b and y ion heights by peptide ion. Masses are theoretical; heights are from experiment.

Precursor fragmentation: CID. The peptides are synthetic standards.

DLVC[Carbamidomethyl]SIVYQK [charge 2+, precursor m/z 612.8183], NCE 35
229.118:26 "b2"
275.171:6 "y2"
325.697:1 "y5^2"
328.187:22 "b3"
369.213:1 "y6^2"
438.235:67 "y3"
449.229:5 "y7^2"
488.217:13 "b4"
498.763:62 "y8^2"
537.303:44 "y4"
555.305:1 "y9^2"
575.249:6 "b5"
650.387:10 "y5"
688.333:15 "b6"
737.419:36 "y6"
787.402:48 "b7"
897.450:100 "y7"
950.465:11 "b8"
996.518:27 "y8"
1078.524:15 "b9"

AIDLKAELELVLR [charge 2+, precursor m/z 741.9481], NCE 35
288.203:5 "y2"
300.155:26 "b3"
306.689:1 "b6^2"
371.211:1 "b7^2"
371.745:1 "y6^2"
387.271:5 "y3"
413.239:9 "b4"
436.266:1 "y7^2"
492.274:1 "b9^2"
500.355:15 "y4"
535.832:15 "y9^2"
541.334:6 "b5"
592.374:45 "y10^2"
598.350:3 "b11^2"
612.372:13 "b6"
629.398:18 "y5"
649.888:28 "y11^2"
706.430:8 "y12^2"
741.414:1 "b7"
854.498:8 "b8"
871.525:31 "y7"
942.562:100 "y8"
983.541:4 "b9"
1070.657:24 "y9"
1096.625:5 "b10"
1183.741:3 "y10"
1195.693:6 "b11"
1298.768:5 "y11"
1308.777:5 "b12"

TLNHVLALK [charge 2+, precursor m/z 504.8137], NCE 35
147.113:4 "y1"
215.139:15 "b2"
260.197:8 "y2"
329.182:2 "b3"
331.234:15 "y3"
340.726:7 "y6^2"
375.219:1 "b7^2"
397.748:100 "y7^2"
431.761:1 "b8^2"
444.318:19 "y4"
454.290:17 "y8^2"
466.241:8 "b4"
543.386:24 "y5"
565.309:12 "b5"
678.393:13 "b6"
680.445:35 "y6"
749.430:20 "b7"
794.488:80 "y7"
862.515:30 "b8"
907.572:1 "y8"

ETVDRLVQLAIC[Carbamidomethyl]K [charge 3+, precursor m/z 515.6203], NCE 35
147.113:1 "y1"
154.075:1 "y2^2"
210.617:1 "y3^2"
231.098:2 "b2"
246.136:2 "y4^2"
301.151:1 "b5^2"
307.143:10 "y2"
330.166:1 "b3"
366.707:42 "y6^2"
416.241:8 "y7^2"
420.228:82 "y3"
445.193:1 "b4"
471.256:13 "b8^2"
472.784:4 "y8^2"
491.265:84 "y4"
527.798:7 "b9^2"
563.317:10 "b10^2"
601.294:2 "b5"
604.349:83 "y5"
608.348:19 "y10^2"
619.859:3 "b11^2"
657.882:15 "y11^2"
699.874:3 "b12^2"
708.406:2 "y12^2"
714.378:4 "b6"
732.407:100 "y6"
813.446:4 "b7"
831.476:4 "y7"
941.505:1 "b8"
944.560:1 "y8"
1054.589:1 "b9"
1125.626:1 "b10"
1215.688:1 "y10"
1238.710:1 "b11"

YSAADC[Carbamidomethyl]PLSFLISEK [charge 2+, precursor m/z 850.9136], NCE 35
251.103:1 "b2"
276.155:2 "y2"
322.140:3 "b3"
363.187:25 "y3"
393.177:5 "b4"
412.232:1 "y7^2"
476.271:12 "y4"
508.204:16 "b5"
517.300:1 "y9^2"
589.356:15 "y5"
597.315:5 "y10^2"
654.829:2 "y11^2"
668.234:16 "b6"
690.347:3 "y12^2"
725.866:27 "y13^2"
736.424:16 "y6"
765.287:1 "b7"
769.382:5 "y14^2"
823.456:25 "y7"
878.371:7 "b8"
936.540:4 "y8"
965.403:4 "b9"
1033.593:100 "y9"
1112.472:6 "b10"
1193.623:61 "y10"
1225.556:6 "b11"
1308.650:41 "y11"
1338.640:21 "b12"
1379.688:17 "y12"
1425.672:1 "b13"
1450.725:5 "y13"
1537.757:1 "y14"
1554.714:2 "b14"

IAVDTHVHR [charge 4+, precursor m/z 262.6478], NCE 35
88.063:1 "y1^2"
156.593:1 "y2^2"
175.119:7 "y1"
183.440:1 "y4^3"
185.128:13 "b2"
206.127:2 "y3^2"
217.122:100 "y5^3"
255.465:1 "y6^3"
274.656:7 "y4^2"
284.197:2 "b3"
288.488:50 "y7^3"
291.824:1 "b8^3"
312.167:92 "y8^3"
312.178:92 "y2"
319.169:1 "b6^2"
325.180:10 "y5^2"
382.694:65 "y6^2"
399.224:9 "b4"
411.246:1 "y3"
432.228:1 "y7^2"
548.305:1 "y4"

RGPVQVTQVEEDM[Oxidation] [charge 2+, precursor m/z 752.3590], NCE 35
281.080:20 "y2"
311.183:1 "b3"
319.193:1 "b6^2"
369.716:1 "b7^2"
410.123:22 "y3"
410.251:22 "b4"
483.280:3 "b9^2"
538.310:15 "b5"
539.165:34 "y4"
547.801:7 "b10^2"
612.323:7 "b11^2"
637.378:48 "b6"
638.234:55 "y5"
669.836:40 "b12^2"
738.426:16 "b7"
766.292:8 "y6"
866.484:52 "b8"
867.340:58 "y7"
965.553:100 "b9"
966.408:70 "y8"
1094.467:67 "y9"
1094.595:67 "b10"
1193.535:1 "y10"
1223.638:40 "b11"
1290.588:1 "y11"
1338.665:18 "b12"